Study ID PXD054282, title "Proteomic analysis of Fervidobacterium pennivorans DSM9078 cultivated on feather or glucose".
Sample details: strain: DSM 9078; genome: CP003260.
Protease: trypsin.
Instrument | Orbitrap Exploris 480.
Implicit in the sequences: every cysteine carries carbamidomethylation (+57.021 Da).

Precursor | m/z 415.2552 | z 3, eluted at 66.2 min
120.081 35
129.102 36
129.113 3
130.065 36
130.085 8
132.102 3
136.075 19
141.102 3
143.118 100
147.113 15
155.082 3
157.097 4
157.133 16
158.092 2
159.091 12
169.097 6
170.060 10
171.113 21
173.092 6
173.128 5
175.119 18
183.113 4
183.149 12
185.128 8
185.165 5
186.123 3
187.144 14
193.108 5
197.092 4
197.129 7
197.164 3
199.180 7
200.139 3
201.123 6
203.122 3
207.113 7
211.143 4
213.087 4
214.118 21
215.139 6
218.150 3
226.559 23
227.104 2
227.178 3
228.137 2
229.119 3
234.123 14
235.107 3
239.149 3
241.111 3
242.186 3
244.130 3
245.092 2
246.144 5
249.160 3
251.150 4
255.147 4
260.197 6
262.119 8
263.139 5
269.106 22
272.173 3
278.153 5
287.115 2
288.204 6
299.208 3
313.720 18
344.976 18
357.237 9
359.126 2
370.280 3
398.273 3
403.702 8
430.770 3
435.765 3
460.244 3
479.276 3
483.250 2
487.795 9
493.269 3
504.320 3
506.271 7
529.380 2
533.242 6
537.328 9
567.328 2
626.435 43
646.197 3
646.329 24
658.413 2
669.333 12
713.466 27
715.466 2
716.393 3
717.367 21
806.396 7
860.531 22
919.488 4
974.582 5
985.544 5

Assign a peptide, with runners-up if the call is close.
GIVNFSPIKLR
How sure: 0.99

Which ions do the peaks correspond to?
imm F = 120.081 | imm R = 129.113 | a2 = 143.118 | y1-NH3 = 158.092 | b2 = 171.113 | y1 = 175.119 | y3-NH3++ = 200.139 | a3 = 242.186 | y2 = 288.204 | y5++ = 313.720 | y6++ = 357.237 | y7++ = 430.770 | y8-NH3++ = 479.276 | y8++ = 487.795 | y4 = 529.380 | y9++ = 537.328 | y5 = 626.435 | y6 = 713.466 | y7 = 860.531 | y8 = 974.582

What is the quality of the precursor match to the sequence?
The theoretical value, m/z 415.2556, yields a relative error of -0.9 ppm.

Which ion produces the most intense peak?
m/z 143.118: a2, the first 2 residues (GI), charge 1+, minus CO.

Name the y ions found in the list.
y1, y2, y4, y5, y6, y7, y8 and y9.